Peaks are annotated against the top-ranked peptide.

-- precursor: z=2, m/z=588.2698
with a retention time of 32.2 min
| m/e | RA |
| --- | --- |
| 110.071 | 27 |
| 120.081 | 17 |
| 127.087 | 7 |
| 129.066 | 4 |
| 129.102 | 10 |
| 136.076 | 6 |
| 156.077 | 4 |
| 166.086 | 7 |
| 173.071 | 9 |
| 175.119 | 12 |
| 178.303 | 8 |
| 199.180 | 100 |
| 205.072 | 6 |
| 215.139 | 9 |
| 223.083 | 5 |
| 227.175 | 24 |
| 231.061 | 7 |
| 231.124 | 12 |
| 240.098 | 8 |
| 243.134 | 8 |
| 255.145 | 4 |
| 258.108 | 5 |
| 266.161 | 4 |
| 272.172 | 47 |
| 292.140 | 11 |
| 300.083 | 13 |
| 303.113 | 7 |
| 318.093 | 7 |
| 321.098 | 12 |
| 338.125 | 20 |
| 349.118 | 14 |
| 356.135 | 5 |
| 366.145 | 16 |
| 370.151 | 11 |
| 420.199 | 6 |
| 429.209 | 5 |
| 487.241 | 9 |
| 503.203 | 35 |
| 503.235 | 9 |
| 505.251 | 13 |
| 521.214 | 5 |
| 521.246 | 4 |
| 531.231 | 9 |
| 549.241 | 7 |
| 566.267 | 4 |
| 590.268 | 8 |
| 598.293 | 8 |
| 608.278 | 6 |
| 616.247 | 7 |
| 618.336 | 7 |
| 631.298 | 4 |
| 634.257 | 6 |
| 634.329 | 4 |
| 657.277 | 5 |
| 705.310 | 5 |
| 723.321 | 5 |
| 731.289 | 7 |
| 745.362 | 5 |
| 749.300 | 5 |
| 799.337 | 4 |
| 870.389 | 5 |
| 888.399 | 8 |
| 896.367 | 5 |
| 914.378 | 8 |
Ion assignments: 175.119 y(1) | 272.172 y(2) | 598.293 y(5) | 745.362 y(6) | 231.061 b(2) | 318.093 b(3) | 255.145 y(2)-NH3 | 300.083 b(3)-H2O | 120.081 Imm-F
Putative IDs:
1. DDSLFPNDPR - 0.99
Mods: none
Calculated mass: 1174.5255 Da
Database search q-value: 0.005
Organism: Scylla paramamosain

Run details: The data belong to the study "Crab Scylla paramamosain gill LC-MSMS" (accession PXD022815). Species of origin: Scylla paramamosain. The sample was digested using trypsin. Peptides were fragmented with HCD and the spectra were recorded on Orbitrap Fusion Lumos.